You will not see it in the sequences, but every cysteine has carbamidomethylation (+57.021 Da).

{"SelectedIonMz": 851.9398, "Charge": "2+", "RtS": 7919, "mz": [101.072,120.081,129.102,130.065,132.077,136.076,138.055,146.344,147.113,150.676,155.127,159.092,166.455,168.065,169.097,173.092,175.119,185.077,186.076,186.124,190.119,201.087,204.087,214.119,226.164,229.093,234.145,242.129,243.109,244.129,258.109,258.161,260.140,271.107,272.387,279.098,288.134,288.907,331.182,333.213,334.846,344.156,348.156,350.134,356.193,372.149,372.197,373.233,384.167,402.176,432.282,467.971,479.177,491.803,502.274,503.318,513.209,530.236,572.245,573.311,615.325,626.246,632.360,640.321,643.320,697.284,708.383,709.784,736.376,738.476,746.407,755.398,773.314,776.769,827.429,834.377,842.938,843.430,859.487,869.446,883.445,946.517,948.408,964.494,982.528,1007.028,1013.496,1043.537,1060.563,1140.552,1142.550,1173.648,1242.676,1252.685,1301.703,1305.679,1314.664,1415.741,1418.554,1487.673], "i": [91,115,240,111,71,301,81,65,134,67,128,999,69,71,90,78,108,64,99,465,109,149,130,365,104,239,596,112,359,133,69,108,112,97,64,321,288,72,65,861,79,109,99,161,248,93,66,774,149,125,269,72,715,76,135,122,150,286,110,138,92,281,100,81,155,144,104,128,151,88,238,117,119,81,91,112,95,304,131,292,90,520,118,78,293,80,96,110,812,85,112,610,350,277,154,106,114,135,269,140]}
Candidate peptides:
- WTNQLNSLNQ[+0.9840]AVVSK | 0.95
Modified residues: deamidation on Q10
Explained intensity: 43%
Protein: COP9 signalosome complex subunit 2 (COPS2, P61201)
Protein positions: 427-441
Species: Homo sapiens
Order not fixed by the main ion series: W1-T2
Assignments: 101.07 = imm. Q | 129.10 = y1-H2O | 147.11 = y1 | 159.09 = imm. W | 234.15 = y2 | 260.14 = a2 | 288.13 = b2 | 333.21 = y3 | 344.16 = internal-TNQ | 356.19 = internal-NQL | 384.17 = b3-H2O | 402.18 = b3 | 432.28 = y4 | 503.32 = y5 | 513.21 = b4-NH3 | 530.24 = b4 | 615.33 = a5 | 632.36 = y6 | 643.32 = b5 | 708.38 = y13^2 | 746.41 = y7 | 842.94 = prec-H2O^2 | 843.43 = prec-NH3^2 | 859.49 = y8 | 946.52 = y9 | 1043.54 = y10-NH3 | 1060.56 = y10 | 1173.65 = y11 | 1301.70 = y12 | 1415.74 = y13

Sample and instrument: Sample: Homo sapiens. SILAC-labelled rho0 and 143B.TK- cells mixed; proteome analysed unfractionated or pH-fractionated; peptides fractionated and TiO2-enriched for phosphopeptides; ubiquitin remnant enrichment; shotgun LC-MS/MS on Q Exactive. Sample details: material: cells; strain: 143B.TK- and its rho0 derivative (mixed); method: SILAC labelling, Q Exactive; silac mix: rho0 cells versus parental 143B.TK- cells. Proteolysis was carried out with trypsin. Precursor fragmentation: HCD.